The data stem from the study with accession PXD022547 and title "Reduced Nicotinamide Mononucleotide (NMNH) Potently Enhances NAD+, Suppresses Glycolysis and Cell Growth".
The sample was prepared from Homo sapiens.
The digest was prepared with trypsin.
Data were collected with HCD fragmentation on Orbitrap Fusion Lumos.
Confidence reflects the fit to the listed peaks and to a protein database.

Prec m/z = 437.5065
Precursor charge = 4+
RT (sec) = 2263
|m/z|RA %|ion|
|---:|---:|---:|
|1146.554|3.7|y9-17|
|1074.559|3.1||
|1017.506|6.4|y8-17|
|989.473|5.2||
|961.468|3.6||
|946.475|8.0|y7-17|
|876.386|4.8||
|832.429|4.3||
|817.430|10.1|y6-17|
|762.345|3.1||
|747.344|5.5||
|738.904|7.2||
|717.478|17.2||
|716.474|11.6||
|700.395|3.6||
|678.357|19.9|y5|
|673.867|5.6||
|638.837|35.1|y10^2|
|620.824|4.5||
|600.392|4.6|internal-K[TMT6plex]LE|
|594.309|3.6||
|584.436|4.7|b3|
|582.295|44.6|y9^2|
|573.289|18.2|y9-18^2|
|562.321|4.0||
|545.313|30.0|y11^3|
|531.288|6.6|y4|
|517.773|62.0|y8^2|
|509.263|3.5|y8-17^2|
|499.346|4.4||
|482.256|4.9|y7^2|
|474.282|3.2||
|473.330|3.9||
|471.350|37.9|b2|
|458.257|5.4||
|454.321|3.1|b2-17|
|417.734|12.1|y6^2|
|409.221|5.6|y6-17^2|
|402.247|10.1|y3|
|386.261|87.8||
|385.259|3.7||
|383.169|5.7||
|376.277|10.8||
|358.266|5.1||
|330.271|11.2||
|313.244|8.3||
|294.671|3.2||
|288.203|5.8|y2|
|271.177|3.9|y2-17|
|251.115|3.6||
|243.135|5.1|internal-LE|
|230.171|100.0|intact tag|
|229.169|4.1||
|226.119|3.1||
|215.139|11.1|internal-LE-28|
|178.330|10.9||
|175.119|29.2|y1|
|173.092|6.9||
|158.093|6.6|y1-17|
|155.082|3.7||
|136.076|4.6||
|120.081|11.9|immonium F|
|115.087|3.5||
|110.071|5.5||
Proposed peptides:
  IK[TMT6plex]LEAERFENLR, probability 99%
Modifications: a TMT 6/10/11-plex tag on K2 | Chemical formula: C75[13C]4H132N21[15N]O22 | Calculated monoisotopic mass: 1745.9991 Da | Mass error: -1.3 ppm | Cleavages seen: 11 of 11 | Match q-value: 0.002 | Protein: Serine--tRNA ligase, cytoplasmic (SARS1, P49591) | Location: 122-133 | Precursor neutral mass: 1745.997 Da | Residues whose order the peaks leave open: none